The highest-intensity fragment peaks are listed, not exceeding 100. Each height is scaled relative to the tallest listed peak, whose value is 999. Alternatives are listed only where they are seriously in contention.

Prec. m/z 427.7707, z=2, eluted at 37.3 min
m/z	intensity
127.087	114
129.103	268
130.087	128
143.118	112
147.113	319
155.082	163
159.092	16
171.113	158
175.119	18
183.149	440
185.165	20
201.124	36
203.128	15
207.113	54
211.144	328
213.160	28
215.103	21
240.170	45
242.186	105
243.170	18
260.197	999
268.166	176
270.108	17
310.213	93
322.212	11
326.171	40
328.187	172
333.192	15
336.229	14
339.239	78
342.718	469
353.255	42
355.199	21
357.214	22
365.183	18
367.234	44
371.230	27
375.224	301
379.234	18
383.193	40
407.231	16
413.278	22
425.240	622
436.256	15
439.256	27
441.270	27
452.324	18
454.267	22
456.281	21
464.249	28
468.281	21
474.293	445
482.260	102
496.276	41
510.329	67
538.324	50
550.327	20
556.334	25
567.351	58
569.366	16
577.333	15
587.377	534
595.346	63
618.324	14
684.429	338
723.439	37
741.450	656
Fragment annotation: {"y1": 147.113, "y2": 260.197, "y3": 375.224, "y4": 474.293, "y5": 587.377, "y6": 684.429, "y6 2+": 342.718, "y7": 741.450, "y7 2+": 371.230, "b2": 171.113, "b3": 268.166, "b6": 595.346, "y1-H2O": 129.103, "y1-NH3": 130.087, "y2-H2O": 242.186, "y2-NH3": 243.170, "y3-H2O": 357.214, "y4-H2O": 456.281, "y5-H2O": 569.366, "y7-H2O": 723.439, "b6-H2O": 577.333, "a2": 143.118, "a3": 240.170, "a6": 567.351, "int. GP-CO": 127.087, "int. GP": 155.082, "int. PL-CO": 183.149, "int. LV-CO": 185.165, "int. PL": 211.144, "int. LV": 213.160, "int. VD": 215.103, "int. PLV": 310.213, "int. LVD": 328.187, "int. GPLV": 367.234, "int. PLVD": 425.240, "int. LVDL": 441.270, "int. PLVDL": 538.324}
Shortlist:
* LGPLVDLK (99%)
Elemental formula: C40H71N9O11; Precursor error: -0.5 ppm; Share of listed intensity explained: 89%; Cleavages seen: 7 of 7; Protein's organism: Homo sapiens; Cleavage: one end was not made by the enzyme; Order not fixed by the main ion series: none

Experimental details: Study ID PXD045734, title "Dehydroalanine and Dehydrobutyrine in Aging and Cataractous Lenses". The sample under study is from Homo sapiens. Lens regions homogenized and split into water-soluble, urea-soluble and urea-insoluble fractions; reduced, alkylated, trypsin-digested, STAGE-tip cleaned; nanoLC C18 90-min gradient, Q Exactive Plus, data-dependent HCD MS/MS. Experimental condition: material: lens fiber cells; extract: urea-insoluble fraction. Enzymatic digestion was performed using trypsin. The spectra were recorded with HCD fragmentation.